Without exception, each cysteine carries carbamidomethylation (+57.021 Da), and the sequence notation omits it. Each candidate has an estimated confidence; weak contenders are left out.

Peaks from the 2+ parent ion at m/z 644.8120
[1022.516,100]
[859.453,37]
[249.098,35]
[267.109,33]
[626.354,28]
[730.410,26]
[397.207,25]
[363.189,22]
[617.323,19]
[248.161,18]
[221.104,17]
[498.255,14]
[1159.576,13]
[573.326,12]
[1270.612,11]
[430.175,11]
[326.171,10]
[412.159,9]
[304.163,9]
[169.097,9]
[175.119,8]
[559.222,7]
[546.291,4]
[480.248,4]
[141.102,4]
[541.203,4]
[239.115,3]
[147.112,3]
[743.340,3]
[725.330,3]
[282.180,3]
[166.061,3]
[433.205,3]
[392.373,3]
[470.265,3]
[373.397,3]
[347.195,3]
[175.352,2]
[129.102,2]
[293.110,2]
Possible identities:
* EHYELAIEER 0.99
Modifications: none
Chemical formula: C56H85N15O20
Precursor mass error: -0.1 ppm
Precursor neutral mass: 1287.609 Da
Order not shown by the fragments: none
Assigned peaks: [(175.119, "y1"), (239.115, "a2"), (249.098, "b2-H2O"), (267.109, "b2"), (304.163, "y2"), (412.159, "b3-H2O"), (430.175, "b3"), (433.205, "y3"), (541.203, "b4-H2O"), (546.291, "y4"), (559.222, "b4"), (617.323, "y5"), (725.330, "b6-H2O"), (730.410, "y6"), (743.340, "b6"), (859.453, "y7"), (1022.516, "y8"), (1159.576, "y9")]

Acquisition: Organisms in this study: Spodoptera frugiperda and Trichoplusia ni. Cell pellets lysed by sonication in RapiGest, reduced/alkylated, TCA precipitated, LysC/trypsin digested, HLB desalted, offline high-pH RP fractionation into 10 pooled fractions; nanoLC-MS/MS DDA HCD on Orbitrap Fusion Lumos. The sample: strain: High Five; material: cells; extract: tryptic peptides, high pH reversed-phase prefractionated; method: MaxQuant Andromeda peak list, HCD FTMS. Proteolysis was carried out with trypsin. Peaks come from MaxQuant's processed lists, in which most multiply charged fragments are given as 1+.